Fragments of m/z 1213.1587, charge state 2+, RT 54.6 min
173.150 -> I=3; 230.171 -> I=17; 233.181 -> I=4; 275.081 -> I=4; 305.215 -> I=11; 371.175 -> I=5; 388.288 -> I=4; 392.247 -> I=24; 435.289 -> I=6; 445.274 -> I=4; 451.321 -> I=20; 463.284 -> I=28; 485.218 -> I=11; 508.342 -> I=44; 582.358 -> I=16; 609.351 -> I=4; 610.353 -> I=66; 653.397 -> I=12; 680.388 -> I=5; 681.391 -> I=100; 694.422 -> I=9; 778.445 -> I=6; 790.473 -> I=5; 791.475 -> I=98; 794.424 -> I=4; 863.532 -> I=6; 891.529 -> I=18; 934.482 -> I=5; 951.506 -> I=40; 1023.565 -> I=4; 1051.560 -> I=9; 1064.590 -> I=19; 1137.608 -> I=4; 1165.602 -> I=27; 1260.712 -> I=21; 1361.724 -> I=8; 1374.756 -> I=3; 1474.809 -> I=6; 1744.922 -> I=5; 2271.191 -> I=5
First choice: [+304.2071]-SAFAPIC[+57.0215]NPVLC[+57.0215]PWGK[+304.2071]
Confidence: almost certain, 99%
Modified residues: a TMTpro tag on the N-terminus, carbamidomethylation on C7, carbamidomethylation on C12 and a TMTpro tag on K16
Mass error: +3.5 ppm
Cleavages seen: 14 of 15
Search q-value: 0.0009
From protein: S-formylglutathione hydrolase (ESD, P10768)
Organism: Homo sapiens
Measured neutral mass: 2424.303 Da
Termini: one end was not made by the enzyme
Annotation: 451.321 -> y1 | 508.342 -> y2 | 694.422 -> y3 | 791.475 -> y4 | 951.506 -> y5 | 1064.590 -> y6 | 1260.712 -> y8 | 1374.756 -> y9 | 1744.922 -> y12 | 392.247 -> b1 | 463.284 -> b2 | 610.353 -> b3 | 681.391 -> b4 | 778.445 -> b5 | 891.529 -> b6 | 1051.560 -> b7 | 1165.602 -> b8 | 1361.724 -> b10 | 1474.809 -> b11 | 934.482 -> y5-NH3 | 445.274 -> b2-H2O | 435.289 -> a2 | 582.358 -> a3 | 653.397 -> a4 | 863.532 -> a6 | 1023.565 -> a7 | 1137.608 -> a8 | 275.081 -> internal C[+57.0215]N | 371.175 -> internal PIC[+57.0215] | 485.218 -> internal PIC[+57.0215]N | 305.215 -> intact tag

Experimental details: The biological source of the sample is Homo sapiens. Digestion was done with trypsin. Instrument = Q Exactive HF; fragmentation = HCD.